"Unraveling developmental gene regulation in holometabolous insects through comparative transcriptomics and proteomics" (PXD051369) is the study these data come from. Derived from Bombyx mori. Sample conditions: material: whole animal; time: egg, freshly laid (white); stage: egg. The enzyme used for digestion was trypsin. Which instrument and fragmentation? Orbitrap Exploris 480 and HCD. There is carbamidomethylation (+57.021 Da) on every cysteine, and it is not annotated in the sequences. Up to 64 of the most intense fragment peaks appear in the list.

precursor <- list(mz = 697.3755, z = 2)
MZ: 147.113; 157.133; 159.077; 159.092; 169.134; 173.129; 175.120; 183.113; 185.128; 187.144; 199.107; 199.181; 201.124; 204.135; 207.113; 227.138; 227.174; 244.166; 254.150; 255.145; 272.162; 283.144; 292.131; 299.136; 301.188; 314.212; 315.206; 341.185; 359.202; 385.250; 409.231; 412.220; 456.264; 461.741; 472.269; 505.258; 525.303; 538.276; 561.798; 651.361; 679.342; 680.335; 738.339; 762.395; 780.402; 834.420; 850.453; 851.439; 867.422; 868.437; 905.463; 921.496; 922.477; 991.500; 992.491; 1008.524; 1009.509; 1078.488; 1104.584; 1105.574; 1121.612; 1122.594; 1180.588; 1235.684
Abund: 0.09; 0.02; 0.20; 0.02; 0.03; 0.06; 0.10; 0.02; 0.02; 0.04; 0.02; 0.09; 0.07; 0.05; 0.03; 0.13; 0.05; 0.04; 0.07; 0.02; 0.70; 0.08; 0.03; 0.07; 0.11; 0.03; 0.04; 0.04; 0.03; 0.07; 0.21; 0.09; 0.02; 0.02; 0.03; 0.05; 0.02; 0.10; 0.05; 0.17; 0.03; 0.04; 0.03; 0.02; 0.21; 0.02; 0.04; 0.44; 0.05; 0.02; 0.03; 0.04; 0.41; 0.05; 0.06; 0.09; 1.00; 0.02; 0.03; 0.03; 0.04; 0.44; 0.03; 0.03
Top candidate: SAILSAAELQ(deam)HPR
Confidence: 99%
Modifications: deamidation on Q10
Formula: C60H100N18O20
Calculated monoisotopic mass: 1392.7361 Da
Precursor mass error: +0.2 ppm
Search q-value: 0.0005
Fragment matches:
* 1009.509 = y9
* 272.162 = b3
* 851.439 = y7
* 922.477 = y8
* 780.402 = y6
* 409.231 = y3
* 159.077 = b2
* 651.361 = y5
* 538.276 = y4
* 175.120 = y1
* 199.181 = int IL-CO
* 385.250 = b4
* 201.124 = int LS
* 254.150 = b3-H2O
* 992.491 = y9-NH3
* 173.129 = int LS-CO
* 505.258 = y9^2
* 561.798 = b11^2
* 227.174 = int IL
* 991.500 = y9-H2O
* 244.166 = a3
* 1235.684 = y11
* 525.303 = b6-H2O
* 157.133 = int AI-CO
* 255.145 = y2-NH3
* 461.741 = y8^2
* 183.113 = int LS-H2O
* 762.395 = y6-H2O
* 834.420 = y7-NH3
* 185.128 = int AI